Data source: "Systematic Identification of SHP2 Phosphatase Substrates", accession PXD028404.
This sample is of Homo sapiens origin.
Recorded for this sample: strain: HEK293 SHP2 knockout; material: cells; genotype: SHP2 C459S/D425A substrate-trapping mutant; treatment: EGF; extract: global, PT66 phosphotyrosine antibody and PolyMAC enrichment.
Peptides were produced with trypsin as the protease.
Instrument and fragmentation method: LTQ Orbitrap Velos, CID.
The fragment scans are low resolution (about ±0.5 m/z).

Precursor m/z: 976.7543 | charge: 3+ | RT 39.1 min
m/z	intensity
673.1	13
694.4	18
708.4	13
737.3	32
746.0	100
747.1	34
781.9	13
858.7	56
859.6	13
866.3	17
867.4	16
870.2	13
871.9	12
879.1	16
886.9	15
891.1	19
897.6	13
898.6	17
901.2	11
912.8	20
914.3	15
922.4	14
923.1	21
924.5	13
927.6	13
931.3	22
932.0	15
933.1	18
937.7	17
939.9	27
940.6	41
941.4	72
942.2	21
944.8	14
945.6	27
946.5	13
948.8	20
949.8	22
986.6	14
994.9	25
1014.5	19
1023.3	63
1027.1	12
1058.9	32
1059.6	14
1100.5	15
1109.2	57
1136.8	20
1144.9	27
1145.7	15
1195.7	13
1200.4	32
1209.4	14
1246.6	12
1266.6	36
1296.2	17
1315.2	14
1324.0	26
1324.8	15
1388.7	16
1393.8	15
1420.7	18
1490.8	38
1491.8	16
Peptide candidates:
  GPGAGGDEATAGGGSAPQPPRLEY[+79.9663]YESEK, probability 0.50
  GPGAGGDEATAGGGSAPQPPRLEYY[+79.9663]ESEK, probability 0.45
Fragment ions (best match):
- y10, 1393.8
- y11, 1490.8
- y11^2, 746.0
- y13^2, 858.7
- y15^2, 937.7
- y18^2, 1023.3
- y19^2, 1058.9
- y20^2, 1109.2
- y21^2, 1144.9
- y22^2, 1209.4
- y23^2, 1266.6
- b12, 941.4
- b11-18, 866.3
- b12 M+1, 942.2
- y11 M+1, 1491.8